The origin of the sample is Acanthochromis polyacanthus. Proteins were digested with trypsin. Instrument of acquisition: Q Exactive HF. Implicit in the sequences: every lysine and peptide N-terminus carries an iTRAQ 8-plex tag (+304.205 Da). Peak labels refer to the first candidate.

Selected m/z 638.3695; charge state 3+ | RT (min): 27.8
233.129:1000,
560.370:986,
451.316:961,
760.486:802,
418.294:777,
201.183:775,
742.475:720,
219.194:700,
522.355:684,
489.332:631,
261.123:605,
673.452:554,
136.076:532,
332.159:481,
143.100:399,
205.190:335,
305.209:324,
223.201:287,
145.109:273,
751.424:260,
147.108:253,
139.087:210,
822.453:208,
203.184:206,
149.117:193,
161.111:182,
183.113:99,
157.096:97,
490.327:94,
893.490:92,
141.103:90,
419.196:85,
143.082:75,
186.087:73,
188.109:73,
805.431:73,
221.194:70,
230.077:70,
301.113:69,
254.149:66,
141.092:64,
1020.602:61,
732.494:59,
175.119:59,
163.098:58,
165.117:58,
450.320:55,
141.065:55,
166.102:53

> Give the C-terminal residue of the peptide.
Lysine [K].

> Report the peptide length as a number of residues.
Number of residues: 13.

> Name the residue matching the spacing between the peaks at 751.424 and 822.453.
Here the gap is 71.029, a match for alanine (A) with its residue mass of 71.037.

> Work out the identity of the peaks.
136.076: Y immonium; 143.082: int AA; 186.087: int AN; 230.077: int ND; 233.129: int PY-CO; 261.123: int PY; 301.113: int AND; 305.209: tag ion; 332.159: int PYA; 418.294: b1; 451.316: y1; 489.332: b2; 522.355: y2; 560.370: b3; 673.452: b4; 732.494: a5; 742.475: b5-H2O; 751.424: y4; 760.486: b5; 805.431: y5-NH3; 822.453: y5; 893.490: y6; 1020.602: b7

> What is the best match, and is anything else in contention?
LAALSPYAANDAK [99%]

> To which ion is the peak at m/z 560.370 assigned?
m/z: 560.370 | Ion: b3 | Description: the first 3 residues (LAA), charge 1+

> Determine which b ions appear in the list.
b1, b2, b3, b4, b5 and b7.